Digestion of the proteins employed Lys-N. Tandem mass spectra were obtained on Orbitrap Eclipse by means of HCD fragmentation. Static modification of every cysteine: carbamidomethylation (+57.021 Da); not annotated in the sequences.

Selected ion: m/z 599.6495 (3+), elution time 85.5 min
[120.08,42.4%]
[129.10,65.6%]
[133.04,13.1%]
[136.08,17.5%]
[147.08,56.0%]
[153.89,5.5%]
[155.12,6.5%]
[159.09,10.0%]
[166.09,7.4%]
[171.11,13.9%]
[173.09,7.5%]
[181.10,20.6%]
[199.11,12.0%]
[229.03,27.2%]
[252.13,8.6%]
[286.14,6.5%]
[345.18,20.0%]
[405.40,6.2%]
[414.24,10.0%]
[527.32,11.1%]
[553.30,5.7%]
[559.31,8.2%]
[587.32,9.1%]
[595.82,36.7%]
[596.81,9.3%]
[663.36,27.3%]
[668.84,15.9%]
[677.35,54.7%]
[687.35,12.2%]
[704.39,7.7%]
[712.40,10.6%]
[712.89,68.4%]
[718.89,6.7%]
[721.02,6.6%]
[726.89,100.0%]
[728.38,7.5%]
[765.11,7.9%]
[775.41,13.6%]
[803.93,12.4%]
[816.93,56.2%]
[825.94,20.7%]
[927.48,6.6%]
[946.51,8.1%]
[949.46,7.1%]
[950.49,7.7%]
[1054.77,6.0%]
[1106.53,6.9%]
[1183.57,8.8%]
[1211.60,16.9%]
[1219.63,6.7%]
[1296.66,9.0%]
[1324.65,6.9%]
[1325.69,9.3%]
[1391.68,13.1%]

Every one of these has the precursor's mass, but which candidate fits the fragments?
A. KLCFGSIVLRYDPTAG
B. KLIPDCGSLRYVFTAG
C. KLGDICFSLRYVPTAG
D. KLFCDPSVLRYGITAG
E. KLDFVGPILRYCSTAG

C, namely KLGDICFSLRYVPTAG.

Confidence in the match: 99%
Peak labels: {"120.08": "immonium F", "133.04": "immonium C(cam)", "136.08": "immonium Y", "147.08": "y2", "171.11": "internal-LG", "173.09": "internal-TA", "199.11": "b4-NH3++", "286.14": "internal-LGD", "345.18": "y4", "414.24": "b4", "527.32": "b5", "587.32": "b10-NH3++", "595.82": "b10++", "668.84": "b11-NH3++", "677.35": "b11++", "687.35": "b6", "726.89": "b12++", "775.41": "b13++", "816.93": "b14-H2O++", "825.94": "b14++", "946.51": "y9-NH3"}